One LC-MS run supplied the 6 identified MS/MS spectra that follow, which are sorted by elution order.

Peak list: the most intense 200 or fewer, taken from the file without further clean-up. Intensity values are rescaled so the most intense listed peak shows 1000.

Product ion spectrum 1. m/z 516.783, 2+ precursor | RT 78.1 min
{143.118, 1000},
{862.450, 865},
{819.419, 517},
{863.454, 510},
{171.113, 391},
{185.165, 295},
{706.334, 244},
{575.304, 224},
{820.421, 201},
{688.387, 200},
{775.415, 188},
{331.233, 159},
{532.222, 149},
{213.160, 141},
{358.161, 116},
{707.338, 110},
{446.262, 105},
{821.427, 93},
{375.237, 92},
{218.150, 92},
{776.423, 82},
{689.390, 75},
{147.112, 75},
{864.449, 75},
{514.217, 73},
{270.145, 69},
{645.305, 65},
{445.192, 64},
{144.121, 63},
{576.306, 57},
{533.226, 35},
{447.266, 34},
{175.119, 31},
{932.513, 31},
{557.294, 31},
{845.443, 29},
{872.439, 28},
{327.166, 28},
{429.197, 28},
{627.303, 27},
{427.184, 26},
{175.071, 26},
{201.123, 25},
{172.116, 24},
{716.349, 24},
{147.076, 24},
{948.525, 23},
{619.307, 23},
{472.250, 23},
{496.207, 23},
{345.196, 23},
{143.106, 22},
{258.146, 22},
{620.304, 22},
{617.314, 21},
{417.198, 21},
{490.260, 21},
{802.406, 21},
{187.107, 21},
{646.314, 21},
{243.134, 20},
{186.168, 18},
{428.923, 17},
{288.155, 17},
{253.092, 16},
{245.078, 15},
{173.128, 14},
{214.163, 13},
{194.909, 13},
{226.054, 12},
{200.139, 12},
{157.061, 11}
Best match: AVSSIEDLAK - 99%
Formula: C44H77N11O17
Backbone bonds with an ion: 8 of 9
Order taken from the database: A1-V2
Peak annotations:
* 147.11 = y1
* 218.15 = y2
* 331.23 = y3
* 446.26 = y4
* 575.30 = y5
* 288.16 = y5++
* 688.39 = y6
* 775.42 = y7
* 862.45 = y8
* 171.11 = b2
* 258.15 = b3
* 200.14 = y2-H2O
* 201.12 = y2-NH3
* 557.29 = y5-H2O
* 327.17 = b4-H2O
* 143.12 = a2
* 147.08 = int. SS-CO
* 157.06 = int. SS-H2O
* 175.07 = int. SS
* 187.11 = int. VS
* 243.13 = int. IE
* 245.08 = int. ED
* 358.16 = int. IED
* 417.20 = int. SSIE
* 429.20 = int. EDLA
* 445.19 = int. SIED
* 144.12 = a2 M+1
* 172.12 = b2 M+1
* 447.27 = y4 M+1
* 576.31 = y5 M+1
* 689.39 = y6 M+1
* 776.42 = y7 M+1
* 863.45 = y8 M+1

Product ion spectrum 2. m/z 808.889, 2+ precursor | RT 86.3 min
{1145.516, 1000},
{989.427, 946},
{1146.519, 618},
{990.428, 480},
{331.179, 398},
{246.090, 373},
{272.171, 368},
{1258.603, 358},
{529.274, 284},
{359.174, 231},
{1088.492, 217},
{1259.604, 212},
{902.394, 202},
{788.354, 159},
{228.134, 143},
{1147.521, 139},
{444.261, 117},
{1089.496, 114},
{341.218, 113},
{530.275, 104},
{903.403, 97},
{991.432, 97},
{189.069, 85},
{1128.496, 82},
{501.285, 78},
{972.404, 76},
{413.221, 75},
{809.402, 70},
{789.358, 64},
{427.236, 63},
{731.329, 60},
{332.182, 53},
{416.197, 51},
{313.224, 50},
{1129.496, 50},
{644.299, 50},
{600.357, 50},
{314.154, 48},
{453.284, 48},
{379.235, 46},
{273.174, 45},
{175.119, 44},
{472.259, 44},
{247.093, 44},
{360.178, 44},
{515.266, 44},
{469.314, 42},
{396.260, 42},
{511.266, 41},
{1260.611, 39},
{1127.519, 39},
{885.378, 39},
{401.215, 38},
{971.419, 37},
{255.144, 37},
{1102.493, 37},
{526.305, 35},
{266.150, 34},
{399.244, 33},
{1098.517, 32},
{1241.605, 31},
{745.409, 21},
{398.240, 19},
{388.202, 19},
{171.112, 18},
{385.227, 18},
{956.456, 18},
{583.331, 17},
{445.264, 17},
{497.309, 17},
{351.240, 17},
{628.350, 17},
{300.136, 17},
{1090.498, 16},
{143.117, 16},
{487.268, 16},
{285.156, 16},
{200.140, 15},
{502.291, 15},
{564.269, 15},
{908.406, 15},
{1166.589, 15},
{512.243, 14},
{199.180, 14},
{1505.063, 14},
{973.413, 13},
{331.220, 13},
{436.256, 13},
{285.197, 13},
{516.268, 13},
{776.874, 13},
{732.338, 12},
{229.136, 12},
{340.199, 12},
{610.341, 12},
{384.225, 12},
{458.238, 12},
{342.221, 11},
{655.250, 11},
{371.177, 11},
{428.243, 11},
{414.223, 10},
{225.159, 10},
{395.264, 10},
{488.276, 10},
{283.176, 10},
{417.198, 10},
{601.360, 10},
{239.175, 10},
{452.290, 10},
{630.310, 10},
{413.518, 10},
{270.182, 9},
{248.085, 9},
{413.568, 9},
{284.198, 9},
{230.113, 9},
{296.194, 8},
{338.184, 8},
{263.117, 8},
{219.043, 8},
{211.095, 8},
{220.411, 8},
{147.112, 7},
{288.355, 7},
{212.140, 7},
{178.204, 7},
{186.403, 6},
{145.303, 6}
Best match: MGGLLGVSNGSDQEPR - 99%
Formula: C65H109N21O25S
Backbone bonds with an ion: 14 of 15
Order taken from the database: M1-G2
Peak annotations:
* 175.12 = y1
* 272.17 = y2
* 401.22 = y3
* 644.30 = y5
* 731.33 = y6
* 788.35 = y7
* 902.39 = y8
* 989.43 = y9
* 1145.52 = y11
* 1258.60 = y12
* 189.07 = b2
* 246.09 = b3
* 359.17 = b4
* 472.26 = b5
* 529.27 = b6
* 628.35 = b7
* 1088.49 = b12
* 255.14 = y2-NH3
* 512.24 = y4-NH3
* 885.38 = y8-NH3
* 971.42 = y9-H2O
* 972.40 = y9-NH3
* 1128.50 = y11-NH3
* 511.27 = b6-H2O
* 610.34 = b7-H2O
* 956.46 = b11-NH3
* 331.18 = a4
* 444.26 = a5
* 501.29 = a6
* 600.36 = a7
* 143.12 = int. GL-CO
* 171.11 = int. GL
* 228.13 = int. GGL
* 270.18 = int. LGV
* 284.20 = int. GLL
* 341.22 = int. GGLL
* 229.14 = int. GGL M+1
* 247.09 = b3 M+1
* 273.17 = y2 M+1
* 332.18 = a4 M+1
* 342.22 = int. GGLL M+1
* 360.18 = b4 M+1
* 445.26 = a5 M+1
* 502.29 = a6 M+1
* 530.28 = b6 M+1
* 601.36 = a7 M+1
* 732.34 = y6 M+1
* 789.36 = y7 M+1
* 903.40 = y8 M+1
* 973.41 = y9-NH3 M+1
* 990.43 = y9 M+1
* 991.43 = y9 M+2
* 1089.50 = b12 M+1
* 1090.50 = b12 M+2
* 1129.50 = y11-NH3 M+1
* 1146.52 = y11 M+1
* 1147.52 = y11 M+2
* 1259.60 = y12 M+1
* 1260.61 = y12 M+2

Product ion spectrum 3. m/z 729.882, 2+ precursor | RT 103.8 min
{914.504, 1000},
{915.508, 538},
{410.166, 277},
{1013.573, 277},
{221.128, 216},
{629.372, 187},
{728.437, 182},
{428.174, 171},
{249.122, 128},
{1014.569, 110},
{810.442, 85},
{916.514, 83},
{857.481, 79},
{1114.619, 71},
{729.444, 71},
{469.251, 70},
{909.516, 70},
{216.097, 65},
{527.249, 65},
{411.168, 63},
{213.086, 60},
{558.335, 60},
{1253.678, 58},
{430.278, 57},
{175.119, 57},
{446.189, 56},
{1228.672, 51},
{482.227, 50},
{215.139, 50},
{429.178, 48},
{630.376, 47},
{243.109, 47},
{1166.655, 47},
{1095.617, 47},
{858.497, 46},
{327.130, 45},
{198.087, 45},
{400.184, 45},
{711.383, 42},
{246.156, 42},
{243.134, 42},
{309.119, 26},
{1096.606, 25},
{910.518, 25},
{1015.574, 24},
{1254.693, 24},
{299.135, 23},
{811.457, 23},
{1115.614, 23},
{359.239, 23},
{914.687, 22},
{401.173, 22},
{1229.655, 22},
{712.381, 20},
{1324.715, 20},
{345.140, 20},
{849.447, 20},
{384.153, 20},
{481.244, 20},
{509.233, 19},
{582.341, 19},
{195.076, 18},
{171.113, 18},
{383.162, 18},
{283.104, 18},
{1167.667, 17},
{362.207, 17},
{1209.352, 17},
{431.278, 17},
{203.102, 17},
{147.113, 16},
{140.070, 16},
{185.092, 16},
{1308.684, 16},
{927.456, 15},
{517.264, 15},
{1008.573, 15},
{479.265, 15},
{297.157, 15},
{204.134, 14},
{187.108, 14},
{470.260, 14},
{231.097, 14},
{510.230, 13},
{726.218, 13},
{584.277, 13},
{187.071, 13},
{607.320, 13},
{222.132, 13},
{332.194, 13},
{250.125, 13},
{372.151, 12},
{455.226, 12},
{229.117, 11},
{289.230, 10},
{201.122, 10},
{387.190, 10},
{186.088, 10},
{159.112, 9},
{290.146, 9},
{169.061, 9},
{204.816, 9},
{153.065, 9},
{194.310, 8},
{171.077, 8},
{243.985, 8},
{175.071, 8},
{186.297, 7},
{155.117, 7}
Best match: ETNTVGEVAQALAR - 99%
Formula: C60H103N19O23
Backbone bonds with an ion: 11 of 13
Order taken from the database: E1-T2, E7-V8
Peak annotations:
* 175.12 = y1
* 246.16 = y2
* 359.24 = y3
* 430.28 = y4
* 558.34 = y5
* 629.37 = y6
* 857.48 = y8
* 914.50 = y9
* 1013.57 = y10
* 1114.62 = y11
* 1228.67 = y12
* 231.10 = b2
* 345.14 = b3
* 446.19 = b4
* 1096.61 = y11-H2O
* 213.09 = b2-H2O
* 327.13 = b3-H2O
* 428.17 = b4-H2O
* 527.25 = b5-H2O
* 203.10 = a2
* 169.06 = int. GE-H2O
* 171.11 = int. VA
* 187.07 = int. GE
* 198.09 = int. TN-H2O
* 201.12 = int. TV
* 216.10 = int. TN
* 229.12 = int. EV
* 387.19 = int. TVGE
* 429.18 = b4-H2O M+1
* 431.28 = y4 M+1
* 630.38 = y6 M+1
* 915.51 = y9 M+1
* 916.51 = y9 M+2
* 1014.57 = y10 M+1
* 1015.57 = y10 M+2
* 1115.61 = y11 M+1

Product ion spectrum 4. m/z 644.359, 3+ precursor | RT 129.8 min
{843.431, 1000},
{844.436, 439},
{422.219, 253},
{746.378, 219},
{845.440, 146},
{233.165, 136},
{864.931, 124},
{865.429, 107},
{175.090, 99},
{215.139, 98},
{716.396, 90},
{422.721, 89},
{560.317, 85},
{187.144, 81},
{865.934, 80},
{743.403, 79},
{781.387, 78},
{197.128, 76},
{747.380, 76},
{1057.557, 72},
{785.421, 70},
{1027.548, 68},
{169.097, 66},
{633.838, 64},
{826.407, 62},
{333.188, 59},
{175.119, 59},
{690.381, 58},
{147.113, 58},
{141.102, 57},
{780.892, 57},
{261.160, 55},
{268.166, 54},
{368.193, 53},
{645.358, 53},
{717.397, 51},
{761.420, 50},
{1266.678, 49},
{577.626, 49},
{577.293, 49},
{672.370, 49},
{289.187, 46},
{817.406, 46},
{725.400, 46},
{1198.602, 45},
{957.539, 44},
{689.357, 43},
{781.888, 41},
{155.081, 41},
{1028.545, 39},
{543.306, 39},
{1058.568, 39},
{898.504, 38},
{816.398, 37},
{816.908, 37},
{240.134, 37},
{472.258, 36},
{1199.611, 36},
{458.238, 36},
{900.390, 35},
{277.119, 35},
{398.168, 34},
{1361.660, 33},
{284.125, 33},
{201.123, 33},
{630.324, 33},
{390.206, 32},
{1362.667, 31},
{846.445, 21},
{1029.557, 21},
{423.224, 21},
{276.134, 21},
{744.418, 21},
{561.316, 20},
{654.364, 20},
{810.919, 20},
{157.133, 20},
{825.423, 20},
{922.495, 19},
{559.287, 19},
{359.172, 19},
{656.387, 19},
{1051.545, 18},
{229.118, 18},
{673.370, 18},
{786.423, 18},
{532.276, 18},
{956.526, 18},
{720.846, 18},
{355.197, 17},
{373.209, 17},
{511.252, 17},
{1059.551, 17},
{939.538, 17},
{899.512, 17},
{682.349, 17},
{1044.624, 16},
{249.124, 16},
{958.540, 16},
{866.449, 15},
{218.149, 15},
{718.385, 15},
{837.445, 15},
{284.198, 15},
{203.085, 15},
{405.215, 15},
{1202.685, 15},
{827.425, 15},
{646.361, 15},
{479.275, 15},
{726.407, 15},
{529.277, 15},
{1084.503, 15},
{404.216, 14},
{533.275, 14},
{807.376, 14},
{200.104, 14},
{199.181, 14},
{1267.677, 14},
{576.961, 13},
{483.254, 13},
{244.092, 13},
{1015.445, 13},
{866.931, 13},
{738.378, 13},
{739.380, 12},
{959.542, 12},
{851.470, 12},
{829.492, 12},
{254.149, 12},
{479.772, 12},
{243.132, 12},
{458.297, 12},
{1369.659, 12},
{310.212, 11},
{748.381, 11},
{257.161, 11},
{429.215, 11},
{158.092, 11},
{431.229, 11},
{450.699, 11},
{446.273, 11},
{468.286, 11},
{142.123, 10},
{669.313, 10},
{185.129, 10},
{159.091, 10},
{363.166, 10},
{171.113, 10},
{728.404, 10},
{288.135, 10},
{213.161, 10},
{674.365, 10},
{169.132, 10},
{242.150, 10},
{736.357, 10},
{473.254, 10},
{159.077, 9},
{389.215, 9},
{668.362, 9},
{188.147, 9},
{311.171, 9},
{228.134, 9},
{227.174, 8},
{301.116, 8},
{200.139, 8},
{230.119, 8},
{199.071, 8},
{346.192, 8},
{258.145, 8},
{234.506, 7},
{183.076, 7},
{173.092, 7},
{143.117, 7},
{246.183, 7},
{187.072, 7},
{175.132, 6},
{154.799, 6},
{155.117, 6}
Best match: LTASLGFAITIPGENISAR - 99%
Formula: C86H143N23O27
Backbone bonds with an ion: 12 of 18
Order taken from the database: L1-T2, A3-S4, L5-F7, T10-I11, S17-A18
Peak annotations:
* 175.12 = y1
* 333.19 = y3
* 446.27 = y4
* 560.32 = y5
* 689.36 = y6
* 746.38 = y7
* 843.43 = y8
* 422.22 = y8++
* 1057.56 = y10
* 215.14 = b2
* 373.21 = b4
* 690.38 = b7
* 761.42 = b8
* 158.09 = y1-NH3
* 825.42 = y8-H2O
* 826.41 = y8-NH3
* 197.13 = b2-H2O
* 268.17 = b3-H2O
* 355.20 = b4-H2O
* 468.29 = b5-H2O
* 672.37 = b7-H2O
* 743.40 = b8-H2O
* 957.54 = b10-H2O
* 187.14 = a2
* 143.12 = int. LG-CO
* 155.08 = int. PG
* 157.13 = int. AI-CO
* 159.08 = int. AS
* 171.11 = int. LG
* 173.09 = int. TA
* 185.13 = int. AI
* 187.07 = int. GE
* 200.14 = int. NI-CO
* 201.12 = int. SL
* 228.13 = int. NI
* 240.13 = int. SLG-H2O
* 244.09 = int. EN
* 258.15 = int. SLG
* 276.13 = int. GFA
* 284.13 = int. PGE
* 301.12 = int. GEN
* 389.22 = int. LGFA
* 398.17 = int. PGEN
* 405.22 = int. SLGF
* 511.25 = int. PGENI
* 188.15 = a2 M+1
* 422.72 = y8++ M+1
* 423.22 = y8++ M+2
* 561.32 = y5 M+1
* 673.37 = b7-H2O M+1
* 747.38 = y7 M+1
* 748.38 = y7 M+2
* 844.44 = y8 M+1
* 845.44 = y8 M+2
* 846.45 = y8 M+3
* 958.54 = b10-H2O M+1
* 959.54 = b10-H2O M+2
* 1058.57 = y10 M+1

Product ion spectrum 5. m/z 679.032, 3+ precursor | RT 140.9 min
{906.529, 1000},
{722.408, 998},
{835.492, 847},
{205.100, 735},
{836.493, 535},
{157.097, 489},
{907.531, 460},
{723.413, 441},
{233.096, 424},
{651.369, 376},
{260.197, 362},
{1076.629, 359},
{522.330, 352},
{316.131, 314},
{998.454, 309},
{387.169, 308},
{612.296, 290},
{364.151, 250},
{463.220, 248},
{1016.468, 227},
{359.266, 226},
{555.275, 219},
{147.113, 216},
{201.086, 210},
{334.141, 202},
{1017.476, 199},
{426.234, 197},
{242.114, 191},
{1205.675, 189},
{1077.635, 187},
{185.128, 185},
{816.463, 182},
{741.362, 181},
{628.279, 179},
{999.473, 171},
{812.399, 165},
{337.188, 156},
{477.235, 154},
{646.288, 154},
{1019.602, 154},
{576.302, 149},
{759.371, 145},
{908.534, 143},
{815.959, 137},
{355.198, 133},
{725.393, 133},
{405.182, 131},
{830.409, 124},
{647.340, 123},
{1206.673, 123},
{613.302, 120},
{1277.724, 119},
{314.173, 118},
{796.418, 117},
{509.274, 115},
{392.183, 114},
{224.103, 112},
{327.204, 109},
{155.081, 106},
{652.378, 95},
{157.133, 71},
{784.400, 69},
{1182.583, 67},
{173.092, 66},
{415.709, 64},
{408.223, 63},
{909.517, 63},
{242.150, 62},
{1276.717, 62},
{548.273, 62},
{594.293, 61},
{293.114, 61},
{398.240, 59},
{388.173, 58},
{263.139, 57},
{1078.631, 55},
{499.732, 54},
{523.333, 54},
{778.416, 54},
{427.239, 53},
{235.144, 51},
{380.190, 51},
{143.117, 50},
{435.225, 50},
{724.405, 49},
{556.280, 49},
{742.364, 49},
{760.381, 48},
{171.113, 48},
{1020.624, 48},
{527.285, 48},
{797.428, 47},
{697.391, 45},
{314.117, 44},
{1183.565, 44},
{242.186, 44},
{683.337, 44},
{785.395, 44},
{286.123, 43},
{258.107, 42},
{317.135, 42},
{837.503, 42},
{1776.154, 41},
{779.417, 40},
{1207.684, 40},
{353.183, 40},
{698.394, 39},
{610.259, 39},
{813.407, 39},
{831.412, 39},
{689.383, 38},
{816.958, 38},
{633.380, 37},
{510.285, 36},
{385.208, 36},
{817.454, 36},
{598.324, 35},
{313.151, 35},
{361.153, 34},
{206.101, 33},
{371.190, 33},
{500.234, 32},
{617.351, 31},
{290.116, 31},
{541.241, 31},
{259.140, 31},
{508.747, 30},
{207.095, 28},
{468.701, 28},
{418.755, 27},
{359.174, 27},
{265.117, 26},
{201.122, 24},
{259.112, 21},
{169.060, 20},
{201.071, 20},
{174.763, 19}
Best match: TMTAPGSLAEGLALAEYVLK - 99%
Formula: C91H151N21O29S
Backbone bonds with an ion: 16 of 19
Order taken from the database: T1-M2, P5-S7
Peak annotations:
* 147.11 = y1
* 260.20 = y2
* 359.27 = y3
* 522.33 = y4
* 651.37 = y5
* 722.41 = y6
* 835.49 = y7
* 906.53 = y8
* 1076.63 = y10
* 1205.68 = y11
* 1276.72 = y12
* 815.96 = y16++
* 233.10 = b2
* 334.14 = b3
* 405.18 = b4
* 646.29 = b7
* 759.37 = b8
* 830.41 = b9
* 1016.47 = b11
* 242.19 = y2-H2O
* 316.13 = b3-H2O
* 387.17 = b4-H2O
* 541.24 = b6-H2O
* 628.28 = b7-H2O
* 741.36 = b8-H2O
* 812.40 = b9-H2O
* 998.45 = b11-H2O
* 1182.58 = b13-H2O
* 205.10 = a2
* 143.12 = int. GL-CO
* 155.08 = int. PG
* 157.13 = int. LA-CO
* 171.11 = int. GL
* 173.09 = int. TA
* 185.13 = int. LA
* 201.09 = int. AE
* 201.12 = int. SL
* 224.10 = int. PGS-H2O
* 235.14 = int. YV-CO
* 242.11 = int. PGS
* 242.15 = int. GLA
* 258.11 = int. AEG
* 263.14 = int. YV
* 265.12 = int. EY-CO
* 293.11 = int. EY
* 313.15 = int. APGS
* 314.17 = int. LAE
* 355.20 = int. PGSL
* 364.15 = int. AEY
* 371.19 = int. LAEG
* 385.21 = int. ALAE
* 392.18 = int. EYV
* 426.23 = int. PGSLA
* 463.22 = int. AEYV
* 477.24 = int. LAEY
* 555.28 = int. PGSLAE
* 206.10 = a2 M+1
* 317.14 = b3-H2O M+1
* 388.17 = b4-H2O M+1
* 427.24 = int. PGSLA M+1
* 523.33 = y4 M+1
* 556.28 = int. PGSLAE M+1
* 652.38 = y5 M+1
* 723.41 = y6 M+1
* 742.36 = b8-H2O M+1
* 760.38 = b8 M+1
* 813.41 = b9-H2O M+1
* 816.46 = y16++ M+1
* 816.96 = y16++ M+2
* 817.45 = y16++ M+3
* 831.41 = b9 M+1
* 836.49 = y7 M+1
* 837.50 = y7 M+2
* 907.53 = y8 M+1
* 908.53 = y8 M+2
* 1017.48 = b11 M+1
* 1077.64 = y10 M+1
* 1078.63 = y10 M+2
* 1206.67 = y11 M+1
* 1207.68 = y11 M+2

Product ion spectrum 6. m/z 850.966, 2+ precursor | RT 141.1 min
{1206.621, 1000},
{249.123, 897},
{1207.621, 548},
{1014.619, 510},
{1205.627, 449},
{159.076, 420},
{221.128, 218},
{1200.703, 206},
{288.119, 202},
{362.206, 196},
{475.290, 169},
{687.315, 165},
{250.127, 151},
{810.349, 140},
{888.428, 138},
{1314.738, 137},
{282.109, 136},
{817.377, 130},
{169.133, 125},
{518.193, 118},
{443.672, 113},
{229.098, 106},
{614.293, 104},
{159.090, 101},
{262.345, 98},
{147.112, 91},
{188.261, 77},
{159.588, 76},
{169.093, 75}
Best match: SAEVNWAEIIIALGSK - 90%
Formula: C77H125N19O24
Backbone bonds with an ion: 7 of 15
Order taken from the database: S1-A2, A7-I11, A12-S15
Peak annotations:
* 147.11 = y1
* 475.29 = y5
* 1014.62 = y10
* 1200.70 = y11
* 1314.74 = y12
* 159.08 = b2
* 288.12 = b3
* 687.32 = b6
* 159.09 = W immonium

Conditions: Experimental condition: organism: Bdellovibrio bacteriovorus; material: cells; extract: whole cell extract; method: Q Exactive, HCD, 120 min gradient. Proteins were proteolysed with trypsin. Fragmentation = HCD.